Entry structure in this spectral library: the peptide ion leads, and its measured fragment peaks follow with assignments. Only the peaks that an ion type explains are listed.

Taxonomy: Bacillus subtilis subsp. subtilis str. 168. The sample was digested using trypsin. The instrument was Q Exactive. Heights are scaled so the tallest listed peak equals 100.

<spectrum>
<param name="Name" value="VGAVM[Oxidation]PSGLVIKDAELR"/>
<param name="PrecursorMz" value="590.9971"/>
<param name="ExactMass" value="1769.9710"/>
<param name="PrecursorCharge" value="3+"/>
<mz_values>102.0557 129.1027 157.0972 175.1190 200.1393 228.1344 288.2035 299.2089 327.2011 603.3099 844.4905 943.5620 1297.7531</mz_values>
<intensity_values>27 73 80 52 12 100 38 27 26 21 26 21 59</intensity_values>
<annotation>"imm(E)" "a2" "b2" "y1" "a3" "b3" "y2" "a4" "b4" "y5" "y7" "y8" "y12"</annotation>
</spectrum>
Probability correct: 0.99

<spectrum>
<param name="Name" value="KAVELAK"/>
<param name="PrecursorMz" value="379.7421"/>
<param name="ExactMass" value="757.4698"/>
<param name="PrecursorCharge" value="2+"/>
<mz_values>101.1078 102.0555 129.1023 130.0864 147.1128 183.1125 200.1399 201.1236 218.1498 282.1812 300.1555 331.2336 342.2008 410.2389 411.2240 413.2390 428.2515 442.2652 460.2783 524.3094 541.3370 559.3463 612.3674 630.3831</mz_values>
<intensity_values>2 15 100 41 51 18 8 7 25 3 19 18 6 3 11 7 4 4 10 3 4 20 2 53</intensity_values>
<annotation>"a1" "imm(E)" "y1-H2O" "y1-NH3" "y1" "b2-NH3" "b2" "y2-NH3" "y2" "b3-NH3" "int AVE" "y3" "int VEL" "b4-H2O" "b4-NH3" "int AVEL" "b4" "y4-H2O" "y4" "b5-NH3" "b5" "y5" "b6" "y6"</annotation>
</spectrum>
Probability correct: 0.99

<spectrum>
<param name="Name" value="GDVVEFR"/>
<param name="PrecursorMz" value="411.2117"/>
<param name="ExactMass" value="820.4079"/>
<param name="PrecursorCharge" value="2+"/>
<mz_values>120.0812 145.0606 158.0919 173.0552 175.1184 272.1235 305.1613 322.1869 325.1873 451.2299 550.2971 649.3630</mz_values>
<intensity_values>10 15 11 18 31 18 14 62 17 77 100 22</intensity_values>
<annotation>"imm(F)" "a2" "y1-NH3" "b2" "y1" "b3" "y2-NH3" "y2" "y5++" "y3" "y4" "y5"</annotation>
</spectrum>
Probability correct: 0.99